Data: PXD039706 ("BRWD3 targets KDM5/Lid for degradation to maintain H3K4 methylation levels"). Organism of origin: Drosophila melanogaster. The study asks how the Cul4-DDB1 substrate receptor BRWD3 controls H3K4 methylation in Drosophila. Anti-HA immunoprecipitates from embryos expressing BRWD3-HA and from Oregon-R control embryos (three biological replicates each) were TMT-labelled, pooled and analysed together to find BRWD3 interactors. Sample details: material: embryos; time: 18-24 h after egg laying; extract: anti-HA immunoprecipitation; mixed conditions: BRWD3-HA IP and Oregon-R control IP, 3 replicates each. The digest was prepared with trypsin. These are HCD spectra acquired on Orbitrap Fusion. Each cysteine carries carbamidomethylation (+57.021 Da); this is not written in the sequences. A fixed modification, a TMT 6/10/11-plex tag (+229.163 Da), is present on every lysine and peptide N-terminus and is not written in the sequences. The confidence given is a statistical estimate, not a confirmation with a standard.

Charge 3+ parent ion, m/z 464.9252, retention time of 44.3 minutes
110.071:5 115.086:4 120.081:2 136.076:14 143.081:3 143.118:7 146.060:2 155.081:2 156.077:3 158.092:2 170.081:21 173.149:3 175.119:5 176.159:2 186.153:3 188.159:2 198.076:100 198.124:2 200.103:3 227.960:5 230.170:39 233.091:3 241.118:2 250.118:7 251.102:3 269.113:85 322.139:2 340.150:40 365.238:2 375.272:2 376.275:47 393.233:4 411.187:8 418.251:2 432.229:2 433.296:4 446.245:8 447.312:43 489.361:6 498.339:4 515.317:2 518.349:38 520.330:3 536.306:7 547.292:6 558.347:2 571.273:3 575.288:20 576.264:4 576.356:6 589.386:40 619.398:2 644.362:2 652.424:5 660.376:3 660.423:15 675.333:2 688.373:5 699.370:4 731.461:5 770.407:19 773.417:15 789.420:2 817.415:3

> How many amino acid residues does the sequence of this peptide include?
Peptide length = 8 residues.

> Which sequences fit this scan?
SEELEEAK - 99%

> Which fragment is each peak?
230.170 cleaved tag, 376.275 y1, 418.251 a2, 446.245 b2, 447.312 y2, 547.292 a3, 558.347 y3-H2O, 575.288 b3, 576.356 y3, 660.376 a4, 688.373 b4, 789.420 a5, 817.415 b5

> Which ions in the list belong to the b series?
b2, b3, b4 and b5.

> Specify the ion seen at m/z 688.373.
Peak at m/z 688.373, assigned b4: the first 4 residues (SEEL), charge 1+.

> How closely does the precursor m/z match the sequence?
Compared with the calculated m/z (464.9256), the error amounts to -0.9 ppm.